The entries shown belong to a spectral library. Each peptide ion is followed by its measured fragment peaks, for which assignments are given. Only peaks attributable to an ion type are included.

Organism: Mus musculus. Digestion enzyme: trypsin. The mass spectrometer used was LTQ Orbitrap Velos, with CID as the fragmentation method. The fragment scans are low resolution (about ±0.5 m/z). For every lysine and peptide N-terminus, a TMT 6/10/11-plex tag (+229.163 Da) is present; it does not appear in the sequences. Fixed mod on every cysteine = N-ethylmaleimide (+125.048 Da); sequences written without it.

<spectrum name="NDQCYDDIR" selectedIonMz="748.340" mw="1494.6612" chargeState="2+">
<mz>288.15 403.32 459.26 815.43 909.28 1037.45 1093.46 1094.41 1191.47 1208.42 1209.43 1321.59</mz>
<intensity>302 55 94 33 23 97 170 15 38 1000 90 30</intensity>
<ion>"y2" "y3" "b2" "b4" "y6" "y7" "b6" "b6 M+1" "b7-NH3" "b7" "b7 M+1" "b8"</ion>
</spectrum>
Confidence in the match: secure